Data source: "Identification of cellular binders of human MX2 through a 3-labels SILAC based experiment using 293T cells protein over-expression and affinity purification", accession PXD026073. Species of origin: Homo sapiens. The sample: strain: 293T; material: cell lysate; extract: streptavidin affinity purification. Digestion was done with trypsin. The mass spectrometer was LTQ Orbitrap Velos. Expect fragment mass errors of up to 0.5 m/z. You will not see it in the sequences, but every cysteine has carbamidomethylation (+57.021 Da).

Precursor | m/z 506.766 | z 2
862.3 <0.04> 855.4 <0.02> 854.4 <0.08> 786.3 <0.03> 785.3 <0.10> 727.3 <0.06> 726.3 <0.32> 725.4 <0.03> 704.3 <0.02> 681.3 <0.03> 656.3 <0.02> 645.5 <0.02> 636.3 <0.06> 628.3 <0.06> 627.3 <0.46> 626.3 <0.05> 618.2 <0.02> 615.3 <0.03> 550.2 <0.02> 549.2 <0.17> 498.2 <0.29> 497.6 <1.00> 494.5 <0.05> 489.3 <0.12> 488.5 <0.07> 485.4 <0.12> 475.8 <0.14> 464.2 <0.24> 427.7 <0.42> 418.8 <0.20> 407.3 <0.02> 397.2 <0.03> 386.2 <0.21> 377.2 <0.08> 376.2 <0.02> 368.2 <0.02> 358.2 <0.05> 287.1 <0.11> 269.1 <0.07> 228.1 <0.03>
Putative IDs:
#1 GTQVYSPEK(+4) [99%]
Chemical formula: C44H65[2H]4N11O16; Matched intensity: 75%; Bonds covered: 6 of 8; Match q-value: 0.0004; Species: Homo sapiens; Measured neutral mass: 1011.517 Da
Fragment matches: 497.6 is parent-18^2; 627.3 is y(5); 427.7 is y(7)^2; 726.3 is y(6); 464.2 is y(4); 386.2 is b(4); 418.8 is y(7)-18^2; 549.2 is b(5); 287.1 is b(3); 854.4 is y(7); 377.2 is y(3); 269.1 is b(3)-18; 628.3 is y(5) isotope; 636.3 is b(6); 727.3 is y(6) isotope; 358.2 is a(4); 862.3 is b(8); 550.2 is b(5) isotope; 618.2 is b(6)-18; 368.2 is b(4)-18; 855.4 is y(7) isotope